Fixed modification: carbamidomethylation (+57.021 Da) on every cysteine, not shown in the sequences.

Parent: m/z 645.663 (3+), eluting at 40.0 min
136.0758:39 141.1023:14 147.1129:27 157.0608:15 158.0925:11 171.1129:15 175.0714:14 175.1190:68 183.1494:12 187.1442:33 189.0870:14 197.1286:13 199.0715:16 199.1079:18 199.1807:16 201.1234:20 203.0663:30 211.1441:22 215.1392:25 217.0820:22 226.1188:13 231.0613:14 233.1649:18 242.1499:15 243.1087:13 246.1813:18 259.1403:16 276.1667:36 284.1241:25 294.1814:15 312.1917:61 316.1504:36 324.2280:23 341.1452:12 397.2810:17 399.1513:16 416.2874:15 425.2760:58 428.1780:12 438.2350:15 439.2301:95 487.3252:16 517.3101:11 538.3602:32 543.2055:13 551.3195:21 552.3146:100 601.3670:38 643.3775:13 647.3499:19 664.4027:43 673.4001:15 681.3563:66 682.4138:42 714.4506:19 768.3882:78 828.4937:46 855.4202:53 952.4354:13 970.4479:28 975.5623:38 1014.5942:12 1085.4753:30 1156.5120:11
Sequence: TPLIISGPADDSSELYTR
Assignment confidence: high
Elemental formula: C84H135N21O31
Calculated monoisotopic mass: 1933.9633 Da
Matched intensity: 70%
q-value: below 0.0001
Protein match: Protein translocase subunit SecA (secA, B6ELG8)
Organism: Aliivibrio salmonicida
Observed mass: 1933.967 Da
Stretches of unproven order: T1-P2, S6-G7
Peak annotations: 175.1190 [y1] | 276.1667 [y2] | 439.2301 [y3] | 552.3146 [y4] | 681.3563 [y5] | 768.3882 [y6] | 855.4202 [y7] | 970.4479 [y8] | 1085.4753 [y9] | 1156.5120 [y10] | 199.1079 [b2] | 312.1917 [b3] | 425.2760 [b4] | 538.3602 [b5] | 682.4138 [b7] | 158.0925 [y1-NH3] | 259.1403 [y2-NH3] | 952.4354 [y8-H2O] | 294.1814 [b3-H2O] | 664.4027 [b7-H2O] | 171.1129 [a2] | 397.2810 [a4] | 157.0608 [internal-SS-H2O] | 175.0714 [internal-SS] | 183.1494 [internal-PL-CO] | 189.0870 [internal-SE-CO] | 199.0715 [internal-SE-H2O] | 201.1234 [internal-IS] | 203.0663 [internal-DS] | 211.1441 [internal-PL] | 217.0820 [internal-SE] | 226.1188 [internal-GPA] | 231.0613 [internal-DD] | 284.1241 [internal-PAD] | 324.2280 [internal-PLI] | 341.1452 [internal-GPAD] | 399.1513 [internal-PADD] | 136.0758 [imm Y]

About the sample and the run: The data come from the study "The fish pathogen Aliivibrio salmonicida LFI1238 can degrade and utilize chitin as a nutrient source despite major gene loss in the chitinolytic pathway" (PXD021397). This sample is of Aliivibrio salmonicida LFI1238 origin. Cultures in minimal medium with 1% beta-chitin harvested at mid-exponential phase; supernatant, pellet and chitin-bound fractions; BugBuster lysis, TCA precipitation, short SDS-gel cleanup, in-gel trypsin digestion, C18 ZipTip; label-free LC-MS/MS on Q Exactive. Recorded for this sample: strain: LFI1238; medium: minimal medium with 1% beta-chitin as sole carbon source; time: mid-exponential phase. Digestion of the proteins employed trypsin. MS2 spectra: HCD, acquired on Q Exactive.